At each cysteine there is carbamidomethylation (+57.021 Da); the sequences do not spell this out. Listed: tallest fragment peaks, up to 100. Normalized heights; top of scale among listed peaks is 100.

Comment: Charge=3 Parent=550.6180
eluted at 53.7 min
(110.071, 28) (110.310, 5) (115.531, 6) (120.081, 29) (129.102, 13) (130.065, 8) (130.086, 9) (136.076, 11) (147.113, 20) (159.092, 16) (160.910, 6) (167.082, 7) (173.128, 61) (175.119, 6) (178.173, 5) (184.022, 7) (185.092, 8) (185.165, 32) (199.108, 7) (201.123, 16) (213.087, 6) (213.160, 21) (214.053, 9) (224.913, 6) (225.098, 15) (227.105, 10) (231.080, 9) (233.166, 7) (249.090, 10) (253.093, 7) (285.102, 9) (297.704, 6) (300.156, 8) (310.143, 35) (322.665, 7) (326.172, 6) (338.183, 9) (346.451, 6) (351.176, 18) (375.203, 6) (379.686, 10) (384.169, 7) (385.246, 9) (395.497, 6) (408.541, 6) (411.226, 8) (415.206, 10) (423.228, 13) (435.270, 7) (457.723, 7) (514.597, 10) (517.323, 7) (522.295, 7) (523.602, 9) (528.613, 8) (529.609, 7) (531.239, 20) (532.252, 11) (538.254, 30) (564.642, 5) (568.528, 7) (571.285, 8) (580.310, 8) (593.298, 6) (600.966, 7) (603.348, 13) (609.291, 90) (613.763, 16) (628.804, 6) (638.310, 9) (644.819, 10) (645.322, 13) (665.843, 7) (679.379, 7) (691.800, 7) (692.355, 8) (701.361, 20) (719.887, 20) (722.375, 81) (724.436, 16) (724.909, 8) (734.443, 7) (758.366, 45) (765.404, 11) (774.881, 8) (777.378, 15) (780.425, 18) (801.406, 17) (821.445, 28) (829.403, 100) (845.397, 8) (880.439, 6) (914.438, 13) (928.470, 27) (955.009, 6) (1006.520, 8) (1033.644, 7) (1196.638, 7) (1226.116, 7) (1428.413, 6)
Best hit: HM[Oxidation]VFLGGAVLADIM[Dioxidation]K (fair); or H[Oxidation]MVFLGGAVLADIM[Dioxidation]K (speculative)
Precursor neutral mass: 1648.832 Da
Assigned peaks, assuming the first: 110.071 -> immonium H, 120.081 -> immonium F, 129.102 -> y1-H2O, 130.086 -> y1-NH3, 147.113 -> y1, 185.165 -> internal VL-CO, 213.160 -> internal VL, 285.102 -> b2, 300.156 -> internal LAD, 310.143 -> y2, 322.665 -> b5(2+), 351.176 -> b6(2+), 375.203 -> internal FLGG, 379.686 -> b7(2+), 384.169 -> b3, 411.226 -> y7(2+), 415.206 -> b8(2+), 423.228 -> y3, 531.239 -> b4, 538.254 -> y4, 609.291 -> y5, 722.375 -> y6, 758.366 -> b7, 765.404 -> b8-CH4SO, 801.406 -> a8, 821.445 -> y7, 829.403 -> b8, 928.470 -> b9, 1006.520 -> y10

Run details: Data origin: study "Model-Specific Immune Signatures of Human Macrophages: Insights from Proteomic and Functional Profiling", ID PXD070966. Derived from Homo sapiens. The sample: material: PBMC-derived macrophages; treatment: untreated; time: 48 h; medium: RPMI-1640 with 5% human serum and M-CSF. Protease used: trypsin. Fragmentation was carried out by HCD, with Orbitrap Exploris 480 as the instrument.